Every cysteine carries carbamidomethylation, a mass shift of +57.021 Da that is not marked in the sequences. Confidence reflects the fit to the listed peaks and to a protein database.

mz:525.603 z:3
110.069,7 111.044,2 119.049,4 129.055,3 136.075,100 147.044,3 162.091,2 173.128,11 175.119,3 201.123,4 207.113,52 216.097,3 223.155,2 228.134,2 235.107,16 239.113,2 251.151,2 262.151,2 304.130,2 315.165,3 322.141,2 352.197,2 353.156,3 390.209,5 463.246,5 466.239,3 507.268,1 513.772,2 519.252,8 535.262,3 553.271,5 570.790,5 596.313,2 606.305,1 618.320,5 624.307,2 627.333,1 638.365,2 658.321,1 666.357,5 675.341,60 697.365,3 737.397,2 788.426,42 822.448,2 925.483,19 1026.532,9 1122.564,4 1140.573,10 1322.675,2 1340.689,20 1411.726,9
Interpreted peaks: {"y1": 175.119, "y2": 262.151, "y3": 390.209, "y4": 519.252, "y5": 618.320, "y6": 675.341, "y7": 788.426, "y8": 925.483, "y8^2": 463.246, "y9": 1026.532, "y9^2": 513.772, "y10": 1140.573, "y10^2": 570.790, "y11^2": 627.333, "y12": 1340.689, "y13": 1411.726, "b2": 235.107, "b3": 322.141, "y6-NH3": 658.321, "y10-H2O": 1122.564, "y12-H2O": 1322.675, "y13-H2O^2": 697.365, "b3-H2O": 304.130, "a2": 207.113, "int. SI-CO": 173.128, "int. SI": 201.123, "int. NT": 216.097, "int. HL-CO": 223.155, "int. IN": 228.134, "int. TH": 239.113, "int. HL": 251.151, "int. SIN": 315.165, "int. THL": 352.197, "int. NTH": 353.156, "int. INTH": 466.239, "immonium H": 110.069, "immonium Y": 136.075}
Candidate peptides:
#1 YASINTHLGVEQSR (high, 99%)
Mods: none | Chemical formula: C67H107N21O23 | Share of listed intensity explained: 92% | Bond coverage: 13 of 13 | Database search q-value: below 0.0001 | Protein match: non-specific serine/threonine protein kinase (SMACR_01363, A0A8S8ZYD9) | Species: Sordaria macrospora | Residues whose order the peaks leave open: none

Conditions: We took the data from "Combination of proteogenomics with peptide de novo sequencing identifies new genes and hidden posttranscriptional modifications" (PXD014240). The sample was obtained from Sordaria macrospora. The sample: strain: R19027 (wild type); genotype: wild type; genome: PRJNA391581; material: mycelium; time: 7 days; medium: BMM liquid medium; method: trypsin digestion, pH 8. The digestion used trypsin.